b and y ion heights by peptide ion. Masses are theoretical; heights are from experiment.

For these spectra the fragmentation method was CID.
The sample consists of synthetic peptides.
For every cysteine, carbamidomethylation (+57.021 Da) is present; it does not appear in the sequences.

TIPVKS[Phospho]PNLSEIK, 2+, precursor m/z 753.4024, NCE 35
260.197  2 [y2]; 476.271  1 [y4]; 548.276  1 [y9 2+]; 597.810  20 [y10 2+]; 646.336  100 [y11 2+];
703.398  1 [y6]; 706.354  1 [b6]; 800.451  5 [y7]; 967.450  2 [y8]; 1095.545  2 [y9];
1291.666  4 [y11]

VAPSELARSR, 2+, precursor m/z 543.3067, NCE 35
171.113  1 [b2]; 175.119  4 [y1]; 262.151  3 [y2]; 301.690  7 [y5 2+]; 366.212  1 [y6 2+];
409.728  2 [y7 2+]; 418.252  2 [y3]; 456.251  1 [b9 2+]; 458.254  100 [y8 2+]; 484.240  2 [b5];
489.289  9 [y4]; 493.773  19 [y9 2+]; 602.373  4 [y5]; 731.416  2 [y6]; 818.448  1 [y7];
824.462  2 [b8]; 911.495  6 [b9]; 915.501  5 [y8]

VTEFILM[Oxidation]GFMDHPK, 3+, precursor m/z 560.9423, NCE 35
201.123  4 [b2]; 244.166  2 [y2]; 416.195  2 [y7 2+]; 477.234  2 [b4]; 489.712  2 [y8 2+];
546.254  8 [y9 2+]; 590.318  1 [b5]; 602.796  5 [y10 2+]; 627.292  2 [y5]; 676.331  21 [y11 2+];
703.403  2 [b6]; 719.331  3 [b12 2+]; 740.852  100 [y12 2+]; 767.857  3 [b13 2+]; 791.376  34 [y13 2+];
831.382  2 [y7]

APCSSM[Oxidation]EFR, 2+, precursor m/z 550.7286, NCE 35
169.097  2 [b2]; 175.119  4 [y1]; 322.187  20 [y2]; 329.128  10 [b3]; 416.160  4 [b4];
451.230  6 [y3]; 466.684  44 [y7 2+]; 503.192  2 [b5]; 515.210  100 [y8 2+]; 598.265  9 [y4];
650.227  2 [b6]; 685.297  13 [y5]; 772.329  30 [y6]; 779.270  13 [b7]; 926.338  3 [b8];
932.360  30 [y7]

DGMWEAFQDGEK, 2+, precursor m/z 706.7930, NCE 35
276.155  6 [y2]; 304.096  16 [b3]; 333.177  11 [y3]; 397.688  4 [y7 2+]; 448.204  30 [y4];
462.209  8 [y8 2+]; 490.175  27 [b4]; 555.249  34 [y9 2+]; 576.262  39 [y5]; 619.218  45 [b5];
620.769  20 [y10 2+]; 649.280  6 [y11 2+]; 690.255  43 [b6]; 723.331  63 [y6]; 794.368  100 [y7];
837.324  27 [b7]; 923.411  86 [y8]; 965.382  17 [b8]; 1080.409  10 [b9]; 1109.490  55 [y9];
1137.431  3 [b10]; 1266.473  18 [b11]

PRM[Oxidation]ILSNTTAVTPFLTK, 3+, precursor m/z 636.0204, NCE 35
254.161  2 [b2]; 314.186  2 [b5 2+]; 403.245  4 [y7 2+]; 414.723  6 [b7 2+]; 465.247  23 [b8 2+];
489.287  12 [y9 2+]; 508.313  4 [y4]; 514.281  4 [b4]; 515.771  23 [b9 2+]; 539.811  4 [y10 2+];
551.290  71 [b10 2+]; 596.832  4 [y11 2+]; 600.824  63 [b11 2+]; 605.366  46 [y5]; 627.365  33 [b5];
651.348  21 [b12 2+]; 696.890  2 [y13 2+]; 706.413  71 [y6]; 714.397  12 [b6]; 773.408  4 [b14 2+];
805.482  100 [y7]; 828.440  10 [b7]; 829.950  10 [b15 2+]; 876.519  73 [y8]; 880.474  8 [b16 2+];
929.487  10 [b8]; 977.567  27 [y9]; 1030.535  4 [b9]; 1101.572  4 [b10]

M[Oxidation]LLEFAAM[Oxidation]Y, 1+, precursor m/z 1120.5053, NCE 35
329.117  2 [y2]; 374.211  2 [b3]; 400.154  4 [y3]; 471.191  4 [y4]; 503.253  4 [b4];
618.259  23 [y5]; 650.322  12 [b5]; 721.359  24 [b6]; 747.302  16 [y6]; 792.396  43 [b7];
860.386  10 [y7]; 939.431  100 [b8]; 973.470  1 [y8]

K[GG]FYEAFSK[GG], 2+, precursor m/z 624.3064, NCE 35
261.156  41 [y1]; 283.650  2 [y4 2+]; 341.663  2 [b4 2+]; 348.188  78 [y2]; 390.214  27 [b2];
494.232  2 [b7 2+]; 495.256  41 [y3]; 503.237  1 [y7 2+]; 553.277  29 [b3]; 566.293  37 [y4];
682.320  29 [b4]; 695.336  16 [y5]; 753.357  37 [b5]; 858.399  45 [y6]; 900.425  100 [b6];
987.457  47 [b7]; 1005.468  6 [y7]

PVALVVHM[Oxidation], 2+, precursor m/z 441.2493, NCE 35
166.053  7 [y1]; 197.128  32 [b2]; 268.166  20 [b3]; 303.112  14 [y2]; 358.726  5 [b7 2+];
381.250  14 [b4]; 392.723  2 [y7 2+]; 402.181  19 [y3]; 480.318  13 [b5]; 501.249  23 [y4];
579.386  13 [b6]; 614.333  19 [y5]; 685.370  100 [y6]; 716.445  9 [b7]; 784.439  8 [y7]

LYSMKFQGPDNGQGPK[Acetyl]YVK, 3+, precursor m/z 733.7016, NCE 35
246.181  1 [y2]; 277.155  6 [b2]; 338.705  1 [y5 2+]; 364.187  2 [b3]; 367.216  1 [y6 2+];
409.245  6 [y3]; 431.245  2 [y7 2+]; 459.756  1 [y8 2+]; 495.227  1 [b4]; 516.777  3 [y9 2+];
526.765  1 [b9 2+]; 579.350  2 [y4]; 584.279  2 [b10 2+]; 622.817  5 [y11 2+]; 623.322  5 [b5];
641.300  5 [b11 2+]; 651.328  13 [y12 2+]; 669.811  5 [b12 2+]; 676.403  8 [y5]; 715.357  9 [y13 2+];
762.351  3 [b14 2+]; 770.391  2 [b6]; 788.891  4 [y14 2+]; 810.877  1 [b15 2+]; 852.939  8 [y15 2+];
861.483  4 [y7]; 895.930  6 [b16 2+]; 898.449  11 [b7]; 918.504  13 [y8]; 955.471  4 [b8];
961.975  100 [y17 2+]; 977.462  5 [b17 2+]; 1026.996  4 [b18 2+]; 1032.547  4 [y9]; 1043.507  9 [y18 2+];
1167.550  2 [b10]; 1338.615  1 [b12]

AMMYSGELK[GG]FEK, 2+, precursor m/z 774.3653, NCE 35
276.155  4 [y2]; 334.125  15 [b3]; 423.224  35 [y3]; 454.248  1 [y6 2+]; 497.189  6 [b4];
526.275  9 [y8 2+]; 584.221  7 [b5]; 607.806  25 [y9 2+]; 641.242  4 [b6]; 665.362  36 [y4];
673.326  94 [y10 2+]; 701.312  5 [b11 2+]; 738.847  20 [y11 2+]; 778.446  3 [y5]; 883.369  13 [b8];
907.488  14 [y6]; 964.510  67 [y7]; 1051.542  100 [y8]; 1125.507  27 [b9]; 1214.605  50 [y9];
1272.575  8 [b10]; 1345.646  15 [y10]; 1401.618  19 [b11]

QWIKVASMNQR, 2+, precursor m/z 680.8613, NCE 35
315.145  11 [b2]; 417.220  22 [y3]; 428.229  22 [b3]; 467.250  11 [y8 2+]; 523.792  11 [y9 2+];
548.261  11 [y4]; 616.832  33 [y10 2+]; 635.293  56 [y5]; 655.393  22 [b5]; 706.330  100 [y6];
805.398  89 [y7]; 933.493  56 [y8]; 1046.578  33 [y9]